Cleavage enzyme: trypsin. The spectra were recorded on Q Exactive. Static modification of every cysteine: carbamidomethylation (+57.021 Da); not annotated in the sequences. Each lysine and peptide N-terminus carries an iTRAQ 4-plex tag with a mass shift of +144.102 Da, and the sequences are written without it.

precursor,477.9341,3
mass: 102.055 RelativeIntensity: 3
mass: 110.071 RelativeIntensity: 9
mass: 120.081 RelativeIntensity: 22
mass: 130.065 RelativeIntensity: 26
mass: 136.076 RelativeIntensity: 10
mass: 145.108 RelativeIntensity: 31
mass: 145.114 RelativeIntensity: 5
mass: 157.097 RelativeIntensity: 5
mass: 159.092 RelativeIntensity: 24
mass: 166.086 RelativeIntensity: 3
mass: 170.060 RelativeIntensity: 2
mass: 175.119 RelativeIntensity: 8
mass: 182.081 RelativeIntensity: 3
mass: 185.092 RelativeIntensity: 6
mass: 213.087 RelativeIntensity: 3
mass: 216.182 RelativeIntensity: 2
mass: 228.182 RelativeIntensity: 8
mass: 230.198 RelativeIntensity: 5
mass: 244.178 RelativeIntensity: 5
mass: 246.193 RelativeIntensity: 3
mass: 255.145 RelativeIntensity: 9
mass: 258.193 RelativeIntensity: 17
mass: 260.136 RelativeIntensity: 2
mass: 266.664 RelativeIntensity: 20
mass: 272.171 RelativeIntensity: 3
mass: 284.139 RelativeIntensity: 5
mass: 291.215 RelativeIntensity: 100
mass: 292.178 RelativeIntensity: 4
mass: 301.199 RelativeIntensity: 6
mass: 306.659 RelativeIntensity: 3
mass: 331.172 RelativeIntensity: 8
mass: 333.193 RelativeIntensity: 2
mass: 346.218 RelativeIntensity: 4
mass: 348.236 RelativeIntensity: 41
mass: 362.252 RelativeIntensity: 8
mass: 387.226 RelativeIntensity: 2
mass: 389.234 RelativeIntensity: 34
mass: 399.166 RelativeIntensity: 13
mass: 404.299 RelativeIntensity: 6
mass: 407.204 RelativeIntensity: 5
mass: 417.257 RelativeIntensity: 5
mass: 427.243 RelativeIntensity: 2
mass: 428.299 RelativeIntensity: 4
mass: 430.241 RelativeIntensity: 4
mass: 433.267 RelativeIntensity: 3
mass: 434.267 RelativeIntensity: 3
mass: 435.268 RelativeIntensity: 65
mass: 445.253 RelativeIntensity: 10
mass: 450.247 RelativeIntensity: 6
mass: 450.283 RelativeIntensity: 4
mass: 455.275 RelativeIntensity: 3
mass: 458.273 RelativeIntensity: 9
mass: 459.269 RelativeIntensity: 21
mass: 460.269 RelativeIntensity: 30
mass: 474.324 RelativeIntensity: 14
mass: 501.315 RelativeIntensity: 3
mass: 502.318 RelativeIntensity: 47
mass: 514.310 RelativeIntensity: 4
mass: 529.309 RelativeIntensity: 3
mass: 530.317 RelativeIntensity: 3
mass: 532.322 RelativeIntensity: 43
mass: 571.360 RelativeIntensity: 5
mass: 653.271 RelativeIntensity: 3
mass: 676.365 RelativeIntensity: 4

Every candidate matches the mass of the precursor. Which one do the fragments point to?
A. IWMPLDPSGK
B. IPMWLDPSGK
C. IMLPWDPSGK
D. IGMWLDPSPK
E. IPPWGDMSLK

C fits best. Matched fragment ions of the b and y series: 6 for A, 6 for B, 8 for C, 2 for D and 3 for E.

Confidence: 99%
Ion assignments: whole tag = 145.108, internal PS-28 = 157.097, immonium W = 159.092, internal PS = 185.092, internal DP = 213.087, a1 = 230.198, b1 = 258.193, y4(2+) = 266.664, internal PW = 284.139, y1 = 291.215, y2 = 348.236, b2 = 389.234, internal PWD = 399.166, y3-18 = 417.257, y3 = 435.268, a3 = 474.324, b3 = 502.318, y4-18 = 514.310, y4 = 532.322